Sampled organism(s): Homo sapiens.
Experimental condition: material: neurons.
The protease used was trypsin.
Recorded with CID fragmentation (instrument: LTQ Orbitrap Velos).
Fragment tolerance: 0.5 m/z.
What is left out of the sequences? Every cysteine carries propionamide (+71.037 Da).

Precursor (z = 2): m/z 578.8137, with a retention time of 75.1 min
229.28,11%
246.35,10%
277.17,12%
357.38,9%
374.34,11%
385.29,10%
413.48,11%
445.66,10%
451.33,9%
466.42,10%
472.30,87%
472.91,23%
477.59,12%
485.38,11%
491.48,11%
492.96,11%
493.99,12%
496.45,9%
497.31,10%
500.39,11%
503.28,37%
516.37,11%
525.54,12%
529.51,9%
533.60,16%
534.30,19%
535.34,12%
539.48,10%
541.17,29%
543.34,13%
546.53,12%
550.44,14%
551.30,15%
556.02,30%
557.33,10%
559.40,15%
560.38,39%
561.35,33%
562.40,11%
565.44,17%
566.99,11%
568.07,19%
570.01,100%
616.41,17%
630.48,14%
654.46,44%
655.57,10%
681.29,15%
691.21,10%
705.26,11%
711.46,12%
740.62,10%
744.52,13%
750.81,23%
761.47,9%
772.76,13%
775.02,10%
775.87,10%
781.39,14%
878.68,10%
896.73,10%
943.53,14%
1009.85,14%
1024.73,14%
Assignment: LADIQIEQLN
Est. probability: 0.99
Other possibilities: n/a
Modifications: none
Calculated monoisotopic mass: 1155.6136 Da
Precursor mass error: -0.6 ppm
Intensity explained: 24%
Bonds covered: 6 of 9
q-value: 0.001
Taxon: Homo sapiens
Specificity: one end was not made by the enzyme
Residues whose order the peaks leave open: L1-I4
Peaks accounted for: 246.35 y2, 374.34 y3, 503.28 y4, 616.41 y5, 744.52 y6, 654.46 b6, 1024.73 b9, 385.29 a4, 570.01 precursor-H2O++, 655.57 b6 isotope